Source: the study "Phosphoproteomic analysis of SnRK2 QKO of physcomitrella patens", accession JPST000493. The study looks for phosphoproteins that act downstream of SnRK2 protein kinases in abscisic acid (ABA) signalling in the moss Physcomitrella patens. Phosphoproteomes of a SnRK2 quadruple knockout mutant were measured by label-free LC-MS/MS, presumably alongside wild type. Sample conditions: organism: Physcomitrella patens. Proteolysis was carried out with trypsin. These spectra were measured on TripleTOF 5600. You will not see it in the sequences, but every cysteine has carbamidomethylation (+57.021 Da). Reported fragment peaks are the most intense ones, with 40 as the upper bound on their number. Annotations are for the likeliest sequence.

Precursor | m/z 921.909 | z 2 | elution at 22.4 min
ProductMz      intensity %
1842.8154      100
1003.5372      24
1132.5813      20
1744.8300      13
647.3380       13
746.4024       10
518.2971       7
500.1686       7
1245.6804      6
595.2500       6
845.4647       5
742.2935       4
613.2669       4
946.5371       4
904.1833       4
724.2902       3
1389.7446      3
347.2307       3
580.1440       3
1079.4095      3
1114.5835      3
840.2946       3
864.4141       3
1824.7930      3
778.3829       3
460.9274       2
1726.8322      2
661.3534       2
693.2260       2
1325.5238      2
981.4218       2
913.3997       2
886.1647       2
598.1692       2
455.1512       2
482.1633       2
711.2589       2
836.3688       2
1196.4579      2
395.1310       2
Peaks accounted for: 347.2307 = y3; 518.2971 = y5; 647.3380 = y6; 746.4024 = y7; 845.4647 = y8; 946.5371 = y9; 1003.5372 = y10; 1132.5813 = y11; 1245.6804 = y12; 1389.7446 = y14; 1325.5238 = b14; 1114.5835 = y11-H2O; 500.1686 = b7-H3PO4; 580.1440 = b7-H2O; 613.2669 = b8-H3PO4; 693.2260 = b8-H2O; 742.2935 = b9-H3PO4; 1079.4095 = b12-H2O; 913.3997 = precursor-NH3^2+; 1842.8154 = precursor
First choice: DGGGS(ph)GSIEGTVVEGNSIK (confidence 90%) / DGGGSGS(ph)IEGTVVEGNSIK (confidence 5%)
The peaks do not settle the modification site.
Molecular formula: C71H120N21O34P | Bonds covered: 10 of 18 | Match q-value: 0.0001 | Observed mass: 1841.803 Da